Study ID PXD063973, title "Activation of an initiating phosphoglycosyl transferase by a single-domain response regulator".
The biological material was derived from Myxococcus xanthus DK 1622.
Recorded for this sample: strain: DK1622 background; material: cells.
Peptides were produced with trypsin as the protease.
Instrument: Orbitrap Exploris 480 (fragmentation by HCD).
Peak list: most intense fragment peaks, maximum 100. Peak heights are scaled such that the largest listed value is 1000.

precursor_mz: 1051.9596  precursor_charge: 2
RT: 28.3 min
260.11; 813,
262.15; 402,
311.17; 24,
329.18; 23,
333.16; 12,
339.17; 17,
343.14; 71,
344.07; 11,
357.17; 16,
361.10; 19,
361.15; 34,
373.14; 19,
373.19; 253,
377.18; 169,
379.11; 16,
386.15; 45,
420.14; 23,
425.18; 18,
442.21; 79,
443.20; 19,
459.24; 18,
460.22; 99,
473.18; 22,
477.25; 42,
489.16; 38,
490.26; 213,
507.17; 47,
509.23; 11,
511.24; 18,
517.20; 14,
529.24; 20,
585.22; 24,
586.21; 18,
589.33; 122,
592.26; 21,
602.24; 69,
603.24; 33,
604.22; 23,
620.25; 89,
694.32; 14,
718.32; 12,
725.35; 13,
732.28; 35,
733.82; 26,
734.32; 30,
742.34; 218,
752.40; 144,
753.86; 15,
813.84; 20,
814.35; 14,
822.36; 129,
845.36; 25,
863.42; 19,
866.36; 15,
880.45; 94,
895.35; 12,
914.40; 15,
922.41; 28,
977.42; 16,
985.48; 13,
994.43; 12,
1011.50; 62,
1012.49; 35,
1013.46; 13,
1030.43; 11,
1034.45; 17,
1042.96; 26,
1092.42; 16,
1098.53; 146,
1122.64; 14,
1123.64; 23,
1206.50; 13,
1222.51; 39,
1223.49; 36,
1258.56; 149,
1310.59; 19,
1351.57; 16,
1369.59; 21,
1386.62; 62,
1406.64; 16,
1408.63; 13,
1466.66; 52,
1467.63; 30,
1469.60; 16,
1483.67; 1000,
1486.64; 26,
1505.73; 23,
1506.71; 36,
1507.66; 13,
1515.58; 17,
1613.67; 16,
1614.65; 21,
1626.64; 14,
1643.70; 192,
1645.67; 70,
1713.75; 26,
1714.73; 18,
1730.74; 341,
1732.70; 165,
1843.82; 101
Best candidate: MQISC[+57.0215]PQC[+57.0215]SMQYVLDSR
Conf.: 0.99
PTMs: carbamidomethylation on C5 and carbamidomethylation on C8
Molecular formula: C85H139N25O29S4
Monoisotopic mass: 2101.9053 Da
Precursor mass error: -0.3 ppm
Share of listed intensity explained: 79%
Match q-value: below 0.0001
Protein's organism: Myxococcus xanthus
Observed mass: 2101.905 Da
Residues whose order the peaks leave open: M1-Q2, S16-R17
Peak assignments: 1483.67 y12; 260.11 b2; 262.15 y2; 1730.74 y14; 373.19 b3; 742.34 y12^2+; 490.26 y4; 1643.70 y13; 377.18 y3; 1258.56 y10; 1098.53 y9; 752.40 y6; 822.36 y13^2+; 589.33 y5; 1843.82 y15; 460.22 b4; 880.45 y7; 620.25 b5; 442.21 b4-H2O; 343.14 int ISC[+57.0215]-H2O; 602.24 b5-H2O; 1386.62 y11; 1011.50 y8; 361.15 int ISC[+57.0215]; 734.32 y12-NH3^2+ 13C; 922.41 y15^2+; 1042.96 precursor-H2O^2+; 733.82 y12-NH3^2+; 845.36 b7; 311.17 int QIS-H2O; 329.18 int QIS; 604.22 int PQC[+57.0215]SM; 473.18 int SC[+57.0215]PQ; 1369.59 y11-NH3; 592.26 a5; 813.84 y13-NH3^2+; 361.10 int C[+57.0215]SM-H2O; 863.42 y7-NH3; 1092.42 b9; 379.11 int C[+57.0215]SM; 1613.67 b13